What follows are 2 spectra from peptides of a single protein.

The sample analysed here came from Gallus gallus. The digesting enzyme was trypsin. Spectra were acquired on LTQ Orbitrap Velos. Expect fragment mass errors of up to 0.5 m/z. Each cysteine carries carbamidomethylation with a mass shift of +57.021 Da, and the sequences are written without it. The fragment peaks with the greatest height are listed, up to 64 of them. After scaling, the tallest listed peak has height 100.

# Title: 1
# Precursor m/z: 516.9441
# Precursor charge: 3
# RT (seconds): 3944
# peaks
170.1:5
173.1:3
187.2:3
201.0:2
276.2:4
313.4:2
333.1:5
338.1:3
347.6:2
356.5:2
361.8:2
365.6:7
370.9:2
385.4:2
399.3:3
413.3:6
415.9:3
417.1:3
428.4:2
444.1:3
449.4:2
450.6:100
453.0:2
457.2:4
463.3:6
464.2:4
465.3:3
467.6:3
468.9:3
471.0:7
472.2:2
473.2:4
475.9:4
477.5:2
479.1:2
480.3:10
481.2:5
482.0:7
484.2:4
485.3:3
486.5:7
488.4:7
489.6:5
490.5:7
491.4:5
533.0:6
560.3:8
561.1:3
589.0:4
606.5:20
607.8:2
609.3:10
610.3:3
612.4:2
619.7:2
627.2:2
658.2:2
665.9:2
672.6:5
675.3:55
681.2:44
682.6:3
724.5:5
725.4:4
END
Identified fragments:
201.0 → b2
276.2 → y2
333.1 → y3
338.1 → b3
450.6 → y11³⁺
480.3 → y4
606.5 → y10²⁺
609.3 → y5
610.3 → y5+i
675.3 → y11²⁺
Best match: TVHFKVLDEFGTR
Assignment confidence: 0.99

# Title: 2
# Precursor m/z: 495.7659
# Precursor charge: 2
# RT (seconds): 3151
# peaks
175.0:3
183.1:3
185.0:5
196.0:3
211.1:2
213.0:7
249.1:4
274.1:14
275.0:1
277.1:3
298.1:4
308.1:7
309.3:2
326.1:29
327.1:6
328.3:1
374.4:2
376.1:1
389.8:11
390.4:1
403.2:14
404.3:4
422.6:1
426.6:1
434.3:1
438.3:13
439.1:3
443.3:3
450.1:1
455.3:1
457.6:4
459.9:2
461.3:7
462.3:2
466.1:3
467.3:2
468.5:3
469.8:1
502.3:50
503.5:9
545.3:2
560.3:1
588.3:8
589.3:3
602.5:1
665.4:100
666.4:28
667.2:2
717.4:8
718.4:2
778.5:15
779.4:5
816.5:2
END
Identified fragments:
175.0 → y1
185.0 → a2
213.0 → b2
274.1 → y2
298.1 → a3
308.1 → b3-H2O
326.1 → b3
389.8 → y6²⁺
403.2 → y3
404.3 → y3+i
438.3 → y7²⁺
461.3 → a4
502.3 → y4
503.5 → y4+i
588.3 → b5
589.3 → b5+i
665.4 → y5
666.4 → y5+i
717.4 → b6
718.4 → b6+i
778.5 → y6
779.4 → y6+i
Best match: DPIYVEVR
Assignment confidence: 0.99

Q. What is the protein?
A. Zona pellucida glycoprotein 1 (ZP1, A0A8V0Z7G6).

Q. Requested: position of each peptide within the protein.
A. TVHFKVLDEFGTR (91-103), DPIYVEVR (845-852).

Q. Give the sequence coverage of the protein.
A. 2% of the sequence (21 out of 1100 residues).